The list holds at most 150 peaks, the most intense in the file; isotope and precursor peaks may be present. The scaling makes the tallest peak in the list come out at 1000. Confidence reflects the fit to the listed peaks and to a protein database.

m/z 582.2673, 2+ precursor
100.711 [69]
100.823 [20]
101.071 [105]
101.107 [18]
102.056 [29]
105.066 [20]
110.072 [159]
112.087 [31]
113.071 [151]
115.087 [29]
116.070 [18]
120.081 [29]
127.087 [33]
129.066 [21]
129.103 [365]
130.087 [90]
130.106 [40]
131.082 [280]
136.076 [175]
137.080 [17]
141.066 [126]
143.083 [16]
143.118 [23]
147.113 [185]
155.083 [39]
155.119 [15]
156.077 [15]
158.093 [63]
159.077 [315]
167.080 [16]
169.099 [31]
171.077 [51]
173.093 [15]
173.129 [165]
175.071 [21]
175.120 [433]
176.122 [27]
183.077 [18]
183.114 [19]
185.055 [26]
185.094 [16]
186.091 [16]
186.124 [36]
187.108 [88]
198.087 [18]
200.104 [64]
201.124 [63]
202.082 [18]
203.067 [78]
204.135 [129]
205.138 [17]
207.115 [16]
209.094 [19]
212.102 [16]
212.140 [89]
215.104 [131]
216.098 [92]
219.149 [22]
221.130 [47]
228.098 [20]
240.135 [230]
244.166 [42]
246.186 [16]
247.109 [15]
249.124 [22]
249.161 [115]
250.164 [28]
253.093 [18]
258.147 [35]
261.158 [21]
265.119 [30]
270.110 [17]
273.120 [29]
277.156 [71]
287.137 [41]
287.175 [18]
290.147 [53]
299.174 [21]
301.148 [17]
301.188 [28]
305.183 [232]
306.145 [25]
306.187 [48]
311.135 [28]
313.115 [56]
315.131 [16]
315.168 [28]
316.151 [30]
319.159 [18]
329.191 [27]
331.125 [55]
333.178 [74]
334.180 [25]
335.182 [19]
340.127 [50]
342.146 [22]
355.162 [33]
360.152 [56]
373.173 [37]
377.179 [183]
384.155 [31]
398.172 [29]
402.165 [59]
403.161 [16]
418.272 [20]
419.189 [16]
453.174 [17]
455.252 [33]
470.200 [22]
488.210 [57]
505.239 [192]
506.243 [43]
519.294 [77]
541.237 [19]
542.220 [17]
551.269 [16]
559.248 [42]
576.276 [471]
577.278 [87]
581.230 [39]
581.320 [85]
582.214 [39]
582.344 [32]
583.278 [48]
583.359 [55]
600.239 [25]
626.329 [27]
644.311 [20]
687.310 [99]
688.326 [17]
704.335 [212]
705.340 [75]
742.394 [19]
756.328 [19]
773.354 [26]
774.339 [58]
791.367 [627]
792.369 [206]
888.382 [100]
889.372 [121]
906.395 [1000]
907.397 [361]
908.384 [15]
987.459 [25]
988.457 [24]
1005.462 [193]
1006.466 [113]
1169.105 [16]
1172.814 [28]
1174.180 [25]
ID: GTVDSQAQSDR [very strong]
Molecular formula: C44H74N16O21
Mass error: -1.2 ppm
Cleavages seen: 9 of 10
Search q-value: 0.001
Measured neutral mass: 1162.520 Da
Termini: one end was not made by the enzyme
Order not shown by the fragments: G1-T2
Ions assigned:
ion	m/z
y8	906.395
y7	791.367
y5	576.276
y1	175.120
y8 13C	907.397
b2	159.077
a2	131.082
b3-H2O	240.135
y6	704.335
y7 13C	792.369
y9	1005.462
y4	505.239
y3	377.179
internal TV-CO	173.129
internal VD	215.104
b2-H2O	141.066
y8-NH3	889.372
y9 13C	1006.466
immonium Q	101.071
y8-H2O	888.382
y6-NH3	687.310
internal SQ	216.098
internal VD-CO	187.108
y5 13C	577.278
internal DS	203.067
y6 13C	705.340
internal QA	200.104
y1-NH3	158.093
internal TV	201.124
internal DSQA	402.165
y7-NH3	774.339
y4-NH3	488.210
y3-NH3	360.152
internal DSQ-H2O	313.115
internal DSQ	331.125
y2	290.147
y4 13C	506.243
y5-NH3	559.248
internal SQA	287.137
b4	373.173
b3	258.147
b4-H2O	355.162
immonium R-NH3	112.087
internal TVD	316.151
y2-NH3	273.120
y1 13C	176.122
internal DS-H2O	185.055
y7-H2O	773.354
y9-H2O	987.459
y9-H2O 13C	988.457
internal DS-CO	175.071
internal TV-H2O	183.114
internal SQ-H2O	198.087

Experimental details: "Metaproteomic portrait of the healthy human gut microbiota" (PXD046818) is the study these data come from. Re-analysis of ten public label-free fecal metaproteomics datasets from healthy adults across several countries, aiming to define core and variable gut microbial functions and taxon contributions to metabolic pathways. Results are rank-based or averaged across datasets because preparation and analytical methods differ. Recorded for this sample: organism: human gut metagenome; material: feces; clinical group: healthy. Protease: trypsin. MS2 spectra: HCD, acquired on orbitrap.